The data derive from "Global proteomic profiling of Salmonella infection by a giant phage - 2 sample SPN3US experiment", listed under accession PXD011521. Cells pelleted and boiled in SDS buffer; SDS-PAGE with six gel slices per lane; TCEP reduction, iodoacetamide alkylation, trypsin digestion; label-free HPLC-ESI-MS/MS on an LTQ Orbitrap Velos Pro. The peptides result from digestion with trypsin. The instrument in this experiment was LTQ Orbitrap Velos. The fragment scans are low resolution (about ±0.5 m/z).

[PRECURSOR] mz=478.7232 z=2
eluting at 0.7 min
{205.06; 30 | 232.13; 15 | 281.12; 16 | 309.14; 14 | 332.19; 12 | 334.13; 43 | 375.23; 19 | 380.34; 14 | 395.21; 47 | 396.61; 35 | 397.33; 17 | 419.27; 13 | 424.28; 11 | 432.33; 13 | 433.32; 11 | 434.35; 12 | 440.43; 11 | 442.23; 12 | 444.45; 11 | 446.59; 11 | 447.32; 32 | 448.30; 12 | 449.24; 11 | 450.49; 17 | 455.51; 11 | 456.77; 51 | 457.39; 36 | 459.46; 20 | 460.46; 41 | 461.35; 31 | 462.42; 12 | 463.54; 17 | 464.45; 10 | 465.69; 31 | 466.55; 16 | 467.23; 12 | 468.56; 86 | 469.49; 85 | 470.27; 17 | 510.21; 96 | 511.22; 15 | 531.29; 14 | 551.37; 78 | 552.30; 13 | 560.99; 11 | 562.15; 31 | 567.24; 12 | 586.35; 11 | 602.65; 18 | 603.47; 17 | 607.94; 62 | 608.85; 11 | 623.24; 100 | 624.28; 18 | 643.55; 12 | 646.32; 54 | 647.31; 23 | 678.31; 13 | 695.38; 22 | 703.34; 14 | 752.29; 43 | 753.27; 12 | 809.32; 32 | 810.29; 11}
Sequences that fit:
1. FGELDYGR - 99%
Molecular formula: C43H61N11O14; Monoisotopic mass: 955.4399 Da; Mass error: -8.5 ppm; Backbone bonds with an ion: 6 of 7; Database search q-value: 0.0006; Order taken from the database: G7-R8
Annotation:
- 232.13: y2
- 395.21: y3
- 510.21: y4
- 623.24: y5
- 752.29: y6
- 809.32: y7
- 205.06: b2
- 334.13: b3
- 447.32: b4
- 562.15: b5
- 448.30: b4 isotope
- 511.22: y4 isotope
- 624.28: y5 isotope
- 753.27: y6 isotope
- 810.29: y7 isotope